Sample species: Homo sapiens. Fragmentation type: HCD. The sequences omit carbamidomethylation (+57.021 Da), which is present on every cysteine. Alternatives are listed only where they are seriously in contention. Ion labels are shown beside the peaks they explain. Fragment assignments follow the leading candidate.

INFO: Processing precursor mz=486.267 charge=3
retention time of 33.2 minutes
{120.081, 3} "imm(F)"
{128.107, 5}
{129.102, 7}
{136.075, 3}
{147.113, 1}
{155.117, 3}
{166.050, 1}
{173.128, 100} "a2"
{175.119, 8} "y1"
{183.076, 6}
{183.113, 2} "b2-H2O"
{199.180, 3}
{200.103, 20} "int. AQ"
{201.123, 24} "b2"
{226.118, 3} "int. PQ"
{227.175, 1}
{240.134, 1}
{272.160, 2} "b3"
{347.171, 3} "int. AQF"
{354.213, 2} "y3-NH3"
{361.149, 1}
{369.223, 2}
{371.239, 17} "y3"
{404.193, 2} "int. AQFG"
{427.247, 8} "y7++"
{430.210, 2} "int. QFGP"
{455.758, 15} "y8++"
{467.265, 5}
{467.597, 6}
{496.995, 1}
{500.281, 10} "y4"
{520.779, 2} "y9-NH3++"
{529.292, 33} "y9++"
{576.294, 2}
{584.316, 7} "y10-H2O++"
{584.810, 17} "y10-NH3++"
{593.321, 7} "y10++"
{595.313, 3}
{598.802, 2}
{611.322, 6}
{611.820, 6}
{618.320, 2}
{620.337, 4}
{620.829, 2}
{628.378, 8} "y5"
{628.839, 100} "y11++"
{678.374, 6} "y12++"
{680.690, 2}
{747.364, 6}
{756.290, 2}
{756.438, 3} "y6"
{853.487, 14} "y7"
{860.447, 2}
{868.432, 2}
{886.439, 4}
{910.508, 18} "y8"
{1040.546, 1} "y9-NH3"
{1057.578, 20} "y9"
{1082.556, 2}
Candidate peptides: {"TVAQFGPQKEPVR": "confident"}
Protein: Gamma-tubulin complex component 5 (TUBGCP5, Q96RT8); Residues: 865-877; Species: Homo sapiens; Observed mass: 1455.779 Da